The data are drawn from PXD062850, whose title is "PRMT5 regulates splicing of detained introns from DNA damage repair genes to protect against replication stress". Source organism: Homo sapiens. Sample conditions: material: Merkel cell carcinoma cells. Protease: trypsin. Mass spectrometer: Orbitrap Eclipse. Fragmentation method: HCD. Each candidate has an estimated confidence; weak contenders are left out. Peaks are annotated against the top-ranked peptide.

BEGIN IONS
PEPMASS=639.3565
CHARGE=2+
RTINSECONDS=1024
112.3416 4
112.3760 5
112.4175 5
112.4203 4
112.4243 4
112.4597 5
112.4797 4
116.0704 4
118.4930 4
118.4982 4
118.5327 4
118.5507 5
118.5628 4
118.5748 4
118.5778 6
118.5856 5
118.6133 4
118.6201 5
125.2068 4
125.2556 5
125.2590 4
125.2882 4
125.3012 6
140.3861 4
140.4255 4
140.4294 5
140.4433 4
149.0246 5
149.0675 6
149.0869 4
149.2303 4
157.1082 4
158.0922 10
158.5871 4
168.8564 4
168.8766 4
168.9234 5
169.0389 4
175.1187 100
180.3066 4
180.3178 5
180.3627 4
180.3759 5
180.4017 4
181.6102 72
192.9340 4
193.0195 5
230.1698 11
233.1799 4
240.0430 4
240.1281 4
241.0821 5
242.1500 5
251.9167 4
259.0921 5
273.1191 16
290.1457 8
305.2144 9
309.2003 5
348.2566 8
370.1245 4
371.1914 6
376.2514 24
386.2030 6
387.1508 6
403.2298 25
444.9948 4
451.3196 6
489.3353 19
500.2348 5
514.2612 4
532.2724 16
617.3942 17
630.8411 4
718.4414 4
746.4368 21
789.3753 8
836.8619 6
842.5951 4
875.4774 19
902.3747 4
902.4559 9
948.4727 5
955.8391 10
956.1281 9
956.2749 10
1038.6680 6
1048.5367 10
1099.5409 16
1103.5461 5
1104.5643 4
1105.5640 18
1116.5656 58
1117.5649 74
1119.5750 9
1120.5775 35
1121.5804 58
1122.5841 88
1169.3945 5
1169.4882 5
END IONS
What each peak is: [(175.1187, "y1"), (290.1457, "y2"), (403.2298, "y3"), (532.2724, "y4"), (789.3753, "y6"), (902.4559, "y7"), (376.2514, "b1"), (489.3353, "b2"), (617.3942, "b3"), (746.4368, "b4"), (875.4774, "b5"), (157.1082, "y1-H2O"), (158.0922, "y1-NH3"), (273.1191, "y2-NH3"), (386.2030, "y3-NH3"), (514.2612, "y4-H2O"), (348.2566, "a1"), (718.4414, "a4"), (630.8411, "precursor-NH3++"), (371.1914, "internal LQE"), (387.1508, "internal QEE"), (500.2348, "internal LQEE"), (305.2144, "cleaved tag")]
Candidates, best first:
1) (tmtpro)-ALQEEIDR [99%]
Mods: a TMTpro tag on the N-terminus; Formula: C48[13C]7H93N13[15N]2O19; Monoisotopic mass: 1276.6948 Da; Precursor mass error: +2.9 ppm; Backbone bonds with an ion: 7 of 7; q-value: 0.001; Protein's organism: Homo sapiens